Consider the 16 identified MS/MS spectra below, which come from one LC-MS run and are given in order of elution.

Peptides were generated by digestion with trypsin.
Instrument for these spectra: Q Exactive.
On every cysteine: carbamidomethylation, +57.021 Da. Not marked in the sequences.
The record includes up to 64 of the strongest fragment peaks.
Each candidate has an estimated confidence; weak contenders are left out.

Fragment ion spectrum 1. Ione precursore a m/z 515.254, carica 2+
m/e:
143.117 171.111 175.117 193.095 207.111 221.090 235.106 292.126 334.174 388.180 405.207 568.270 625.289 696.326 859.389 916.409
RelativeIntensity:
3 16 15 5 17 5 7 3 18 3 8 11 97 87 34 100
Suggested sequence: IGYAGYTER
Match confidence: 99%
Mods: none; Bonds covered: 7 of 8; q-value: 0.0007; Residues the ladder does not order: T7-E8
Peak assignments: 143.117: a2, 171.111: b2, 175.117: y1, 193.095: int(GY-CO), 207.111: int(YA-CO), 221.090: int(GY), 235.106: int(YA), 292.126: int(GYA), 334.174: b3, 388.180: y3-NH3, 405.207: b4, 568.270: y4, 625.289: b6, 696.326: y6, 859.389: y7, 916.409: y8

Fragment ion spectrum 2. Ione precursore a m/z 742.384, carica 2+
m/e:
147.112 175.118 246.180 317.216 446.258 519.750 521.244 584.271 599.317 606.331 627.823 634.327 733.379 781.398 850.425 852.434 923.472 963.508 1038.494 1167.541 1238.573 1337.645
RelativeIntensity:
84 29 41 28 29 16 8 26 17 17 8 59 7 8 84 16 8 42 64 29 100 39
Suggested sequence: TGAGPHIFAADEAVK
Match confidence: 99%
Mods: none; Bonds covered: 11 of 14; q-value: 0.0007; Residues the ladder does not order: T1-A3, P5-H6
Peak assignments: 147.112: y1, 246.180: y2, 317.216: y3, 446.258: y4, 519.750: b11^2, 521.244: b6, 584.271: b12^2, 599.317: y11^2, 606.331: a7, 627.823: y12^2, 634.327: b7, 781.398: b8, 850.425: y8, 852.434: b9, 923.472: b10, 963.508: y9, 1038.494: b11, 1167.541: b12, 1238.573: b13, 1337.645: b14

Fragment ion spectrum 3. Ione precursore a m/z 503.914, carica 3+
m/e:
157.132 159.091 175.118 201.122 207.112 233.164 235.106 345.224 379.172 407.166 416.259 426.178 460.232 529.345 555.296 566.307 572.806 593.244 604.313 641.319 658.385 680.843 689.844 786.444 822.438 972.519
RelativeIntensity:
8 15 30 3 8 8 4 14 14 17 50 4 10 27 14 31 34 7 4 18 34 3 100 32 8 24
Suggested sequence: MPGDHWQELAGLR
Match confidence: 99%
Mods: none; Bonds covered: 10 of 12; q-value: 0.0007; Residues the ladder does not order: G3-D4, G11-L12
Peak assignments: 159.091: imm. W, 175.118: y1, 345.224: y3, 407.166: int(PGDH), 416.259: y4, 460.232: y12^3, 529.345: y5, 555.296: y9^2, 593.244: int(PGDHW), 641.319: y11^2, 658.385: y6, 680.843: y12-H2O^2, 689.844: y12^2, 786.444: y7, 972.519: y8

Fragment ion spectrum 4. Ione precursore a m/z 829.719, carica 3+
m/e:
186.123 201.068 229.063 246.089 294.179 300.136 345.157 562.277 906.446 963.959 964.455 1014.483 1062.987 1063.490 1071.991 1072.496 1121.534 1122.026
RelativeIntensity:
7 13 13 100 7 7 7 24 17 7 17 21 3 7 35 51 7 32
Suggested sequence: MNVDTDTQYAFTRPVADHMFK
Match confidence: 90%
Mods: none; Bonds covered: 7 of 20; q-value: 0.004; Residues the ladder does not order: M1-N2, T7-D17, H18-M19, F20-K21
Peak assignments: 229.063: b2-NH3, 246.089: b2, 294.179: y2, 345.157: b3, 562.277: y4, 906.446: y15^2, 963.959: y16^2, 1014.483: y17^2, 1062.987: y18-H2O^2, 1063.490: y18-NH3^2, 1071.991: y18^2, 1072.496: y18^2+i, 1121.534: y19^2

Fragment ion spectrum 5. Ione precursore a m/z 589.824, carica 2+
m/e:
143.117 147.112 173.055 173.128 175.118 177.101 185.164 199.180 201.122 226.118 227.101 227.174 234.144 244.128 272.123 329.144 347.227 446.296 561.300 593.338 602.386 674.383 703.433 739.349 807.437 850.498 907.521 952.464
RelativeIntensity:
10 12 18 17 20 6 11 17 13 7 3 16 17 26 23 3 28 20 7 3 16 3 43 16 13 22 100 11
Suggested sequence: DGVGFTGVVLSK
Match confidence: 99%
Mods: none; Bonds covered: 9 of 11; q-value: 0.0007; Residues the ladder does not order: D1-G2, G7-V8
Peak assignments: 147.112: y1, 173.055: b2, 173.128: int(LS-CO), 201.122: int(LS), 234.144: y2, 244.128: a3, 272.123: b3, 329.144: b4, 347.227: y3, 446.296: y4, 602.386: y6, 703.433: y7, 850.498: y8, 907.521: y9

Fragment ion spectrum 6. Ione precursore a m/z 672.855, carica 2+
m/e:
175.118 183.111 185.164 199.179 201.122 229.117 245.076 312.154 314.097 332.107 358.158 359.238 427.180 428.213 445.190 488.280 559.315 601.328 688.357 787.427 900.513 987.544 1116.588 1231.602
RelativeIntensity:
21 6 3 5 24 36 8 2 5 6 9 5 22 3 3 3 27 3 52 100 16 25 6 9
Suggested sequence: LDESIVEAELAR
Match confidence: 99%
Mods: none; Bonds covered: 10 of 11; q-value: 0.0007; Residues the ladder does not order: L10-A11
Peak assignments: 175.118: y1, 201.122: a2, 229.117: b2, 245.076: int(DE), 314.097: int(DES-H2O), 332.107: int(DES), 358.158: b3, 359.238: y3, 427.180: b4-H2O, 445.190: b4, 488.280: y4, 559.315: y5, 688.357: y6, 787.427: y7, 900.513: y8, 987.544: y9, 1116.588: y10, 1231.602: y11

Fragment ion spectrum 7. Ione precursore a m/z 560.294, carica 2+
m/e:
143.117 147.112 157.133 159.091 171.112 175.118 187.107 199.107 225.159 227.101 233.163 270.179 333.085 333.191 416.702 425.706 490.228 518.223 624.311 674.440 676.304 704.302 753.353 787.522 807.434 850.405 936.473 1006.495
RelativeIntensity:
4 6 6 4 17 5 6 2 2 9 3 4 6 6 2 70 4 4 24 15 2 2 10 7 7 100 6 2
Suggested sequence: LGVPESGFWK
Match confidence: 99%
Mods: none; Bonds covered: 7 of 9; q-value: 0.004; Residues the ladder does not order: S6-F8
Peak assignments: 143.117: a2, 147.112: y1, 159.091: imm. W, 171.112: b2, 199.107: int(PE-CO), 227.101: int(PE), 270.179: b3, 333.191: y2, 416.702: y7-H2O^2, 425.706: y7^2, 518.223: int(PESGF), 624.311: y5, 704.302: int(PESGFW), 753.353: y6, 850.405: y7, 1006.495: y9

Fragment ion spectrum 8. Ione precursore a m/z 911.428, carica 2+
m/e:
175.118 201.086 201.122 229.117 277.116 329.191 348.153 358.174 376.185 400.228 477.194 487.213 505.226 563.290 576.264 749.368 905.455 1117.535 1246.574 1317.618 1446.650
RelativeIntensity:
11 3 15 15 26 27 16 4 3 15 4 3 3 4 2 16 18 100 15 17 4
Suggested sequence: EVFEAEPDGVWYAPGR
Match confidence: 99%
Mods: none; Bonds covered: 11 of 15; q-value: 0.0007; Residues the ladder does not order: E1-V2, P7-D8, G9-V10, P14-G15
Peak assignments: 175.118: y1, 201.086: int(EA), 201.122: a2, 229.117: b2, 277.116: int(FE), 329.191: y3, 348.153: int(FEA), 358.174: b3-H2O, 376.185: b3, 400.228: y4, 477.194: int(FEAE), 487.213: b4-H2O, 505.226: b4, 563.290: y5, 576.264: b5, 749.368: y6, 905.455: y8, 1117.535: y10, 1246.574: y11, 1317.618: y12, 1446.650: y13

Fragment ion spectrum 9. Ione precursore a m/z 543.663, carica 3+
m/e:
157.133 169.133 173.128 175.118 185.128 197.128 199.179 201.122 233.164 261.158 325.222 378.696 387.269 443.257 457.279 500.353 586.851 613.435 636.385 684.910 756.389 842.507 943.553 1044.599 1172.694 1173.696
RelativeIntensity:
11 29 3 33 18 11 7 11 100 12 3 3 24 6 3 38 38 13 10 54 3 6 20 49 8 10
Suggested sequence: FLPVKTTNDLLLVR
Match confidence: 99%
Mods: none; Bonds covered: 10 of 13; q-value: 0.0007; Residues the ladder does not order: F1-L2, N8-D9, L12-V13
Peak assignments: 169.133: int(PV-CO), 175.118: y1, 197.128: int(PV), 233.164: a2, 261.158: b2, 325.222: int(PVK), 387.269: y3, 457.279: b4, 500.353: y4, 586.851: y10^2, 613.435: y5, 636.385: y11^2, 684.910: y12^2, 842.507: y7, 943.553: y8, 1044.599: y9, 1172.694: y10, 1173.696: y10+i

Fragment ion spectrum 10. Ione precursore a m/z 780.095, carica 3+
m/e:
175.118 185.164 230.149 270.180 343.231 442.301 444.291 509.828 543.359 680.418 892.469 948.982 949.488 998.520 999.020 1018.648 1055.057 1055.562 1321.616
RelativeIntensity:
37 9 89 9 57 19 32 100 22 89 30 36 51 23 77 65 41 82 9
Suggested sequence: TKIVNSWNDFDPLKHVIVGR
Match confidence: 90%
Mods: none; Bonds covered: 8 of 19; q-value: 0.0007; Residues the ladder does not order: T1-K2, N5-D11, P12-K14, I17-G19
Peak assignments: 175.118: y1, 230.149: b2, 270.180: int(IVG), 343.231: b3, 442.301: b4, 444.291: y4, 509.828: y9^2, 543.359: y5, 680.418: y6, 948.982: y16^2, 949.488: y16^2+i, 998.520: y17^2, 1018.648: y9, 1055.057: y18^2, 1055.562: y18^2+i

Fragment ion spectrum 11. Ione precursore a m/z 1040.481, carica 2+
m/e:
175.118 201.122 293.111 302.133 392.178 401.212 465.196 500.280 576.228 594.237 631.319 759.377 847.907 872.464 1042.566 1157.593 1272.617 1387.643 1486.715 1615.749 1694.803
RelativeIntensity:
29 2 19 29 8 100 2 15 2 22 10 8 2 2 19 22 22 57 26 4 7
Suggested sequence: SDVYEVDDDGLLQMVPER
Match confidence: 99%
Mods: none; Bonds covered: 13 of 17; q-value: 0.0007; Residues the ladder does not order: S1-V3, G10-L11, P16-E17
Peak assignments: 175.118: y1, 293.111: int(YE), 302.133: b3, 392.178: int(VYE), 401.212: y3, 465.196: b4, 500.280: y4, 576.228: b5-H2O, 594.237: b5, 631.319: y5, 759.377: y6, 872.464: y7, 1042.566: y9, 1157.593: y10, 1272.617: y11, 1387.643: y12, 1486.715: y13, 1615.749: y14

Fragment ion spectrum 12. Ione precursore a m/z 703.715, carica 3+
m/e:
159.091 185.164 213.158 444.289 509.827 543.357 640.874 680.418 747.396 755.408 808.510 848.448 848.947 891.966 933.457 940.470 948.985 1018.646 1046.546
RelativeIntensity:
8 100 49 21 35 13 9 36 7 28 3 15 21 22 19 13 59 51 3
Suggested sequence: IVNSWNDFDPLKHVIVGR
Match confidence: 99%
Mods: none; Bonds covered: 10 of 17; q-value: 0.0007; Residues the ladder does not order: I1-V2, N6-D7, F8-D9, P10-L11, I15-R18
Peak assignments: 159.091: imm. W, 185.164: a2, 213.158: b2, 444.289: y4, 509.827: y9^2, 543.357: y5, 640.874: y11^2, 680.418: y6, 755.408: y13^2, 808.510: y7, 848.448: y14^2, 848.947: y14^2+i, 891.966: y15^2, 940.470: y16-NH3^2, 948.985: y16^2, 1018.646: y9

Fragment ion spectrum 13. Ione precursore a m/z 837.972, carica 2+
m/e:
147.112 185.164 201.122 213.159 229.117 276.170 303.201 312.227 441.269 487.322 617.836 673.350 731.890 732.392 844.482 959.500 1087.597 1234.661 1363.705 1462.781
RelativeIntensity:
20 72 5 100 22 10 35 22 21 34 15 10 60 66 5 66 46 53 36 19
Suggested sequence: LVVEFKDELDALGVK
Match confidence: 99%
Mods: none; Bonds covered: 9 of 14; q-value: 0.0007; Residues the ladder does not order: L1-V2, E8-D10, A11-L12, G13-V14
Peak assignments: 147.112: y1, 185.164: a2, 201.122: int(VE-CO), 213.159: b2, 229.117: int(VE), 276.170: int(FK), 303.201: y3, 312.227: b3, 441.269: b4, 487.322: y5, 617.836: y11^2, 673.350: y12-H2O^2, 731.890: y13^2, 732.392: y13^2+i, 844.482: y8, 959.500: y9, 1087.597: y10, 1234.661: y11, 1363.705: y12, 1462.781: y13

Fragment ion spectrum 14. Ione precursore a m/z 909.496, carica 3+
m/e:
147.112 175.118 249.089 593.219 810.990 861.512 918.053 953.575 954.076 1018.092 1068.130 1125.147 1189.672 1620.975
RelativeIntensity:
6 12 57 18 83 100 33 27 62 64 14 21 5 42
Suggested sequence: M(+15.99)TTQDVEAITPNTLINIRPVTAAIK
Match confidence: 90%
Mods: oxidation on M1; Bonds covered: 9 of 24; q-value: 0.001; Residues the ladder does not order: M1-T2, T3-Q4, P11-I24
Peak assignments: 147.112: y1, 249.089: b2, 593.219: b5, 810.990: y15^2, 861.512: y16^2, 918.053: y17^2, 953.575: y18^2, 954.076: y18^2+i, 1018.092: y19^2, 1125.147: y21^2, 1620.975: y15

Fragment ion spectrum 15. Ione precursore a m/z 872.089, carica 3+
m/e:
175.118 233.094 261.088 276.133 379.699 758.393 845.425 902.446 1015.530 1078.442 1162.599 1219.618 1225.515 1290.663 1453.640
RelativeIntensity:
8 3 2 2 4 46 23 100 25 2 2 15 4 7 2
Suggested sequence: EMYDKPANEFVAGFIGSPAMNLGR
Match confidence: 90%
Mods: none; Bonds covered: 11 of 23; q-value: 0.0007; Residues the ladder does not order: E1-M2, Y3-E9, P18-G23
Peak assignments: 175.118: y1, 233.094: a2, 261.088: b2, 276.133: int(AGF), 379.699: y7^2, 758.393: y7, 845.425: y8, 902.446: y9, 1015.530: y10, 1078.442: b9, 1162.599: y11, 1219.618: y12, 1225.515: b10, 1290.663: y13

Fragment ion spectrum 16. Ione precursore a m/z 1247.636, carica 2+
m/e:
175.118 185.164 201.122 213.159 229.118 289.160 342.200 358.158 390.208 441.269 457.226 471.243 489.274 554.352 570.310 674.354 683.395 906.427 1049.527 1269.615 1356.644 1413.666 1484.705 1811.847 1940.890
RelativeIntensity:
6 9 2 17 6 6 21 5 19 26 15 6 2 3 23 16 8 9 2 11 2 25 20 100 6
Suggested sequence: VIIDLEPTEAGSGYEFVNAVTGGR
Match confidence: 90%
Mods: none; Bonds covered: 14 of 23; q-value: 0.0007; Residues the ladder does not order: V1-I2, I3-D4, P7-E9, G13-Y14, E15-V17, N18-A19
Peak assignments: 175.118: y1, 185.164: a2, 201.122: int(VT), 213.159: b2, 229.118: int(ID), 289.160: y3, 342.200: int(IID), 358.158: int(DLE), 390.208: y4, 441.269: b4, 471.243: int(IDLE), 489.274: y5, 554.352: b5, 674.354: y7, 683.395: b6, 906.427: y18^2, 1049.527: y10, 1269.615: y12, 1356.644: y13, 1413.666: y14, 1484.705: y15, 1811.847: y18, 1940.890: y19